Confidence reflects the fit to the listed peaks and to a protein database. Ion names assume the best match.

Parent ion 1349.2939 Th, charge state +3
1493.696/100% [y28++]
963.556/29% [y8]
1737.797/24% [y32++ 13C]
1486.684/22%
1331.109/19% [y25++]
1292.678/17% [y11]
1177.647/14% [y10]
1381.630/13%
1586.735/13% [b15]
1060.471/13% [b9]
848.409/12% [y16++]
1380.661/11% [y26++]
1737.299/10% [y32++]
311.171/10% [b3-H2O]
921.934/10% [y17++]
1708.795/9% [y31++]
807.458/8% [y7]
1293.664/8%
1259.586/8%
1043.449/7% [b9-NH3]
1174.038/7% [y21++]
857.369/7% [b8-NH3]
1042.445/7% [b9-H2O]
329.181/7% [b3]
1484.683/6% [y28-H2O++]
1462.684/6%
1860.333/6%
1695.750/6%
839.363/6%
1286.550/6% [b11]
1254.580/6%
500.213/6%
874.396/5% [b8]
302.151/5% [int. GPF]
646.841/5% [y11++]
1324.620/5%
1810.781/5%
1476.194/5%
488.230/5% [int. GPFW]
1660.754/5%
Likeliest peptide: NLTEDGPFWPEVGSGIC(+57.02)C(+71.04)GIFGSSGDDVDRLGFAMLR [35%]
Observed mass: 4044.860 Da

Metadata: Sampled organism(s): Dreissena polymorpha. Proteolytic enzyme: trypsin. Spectra were acquired on Q Exactive.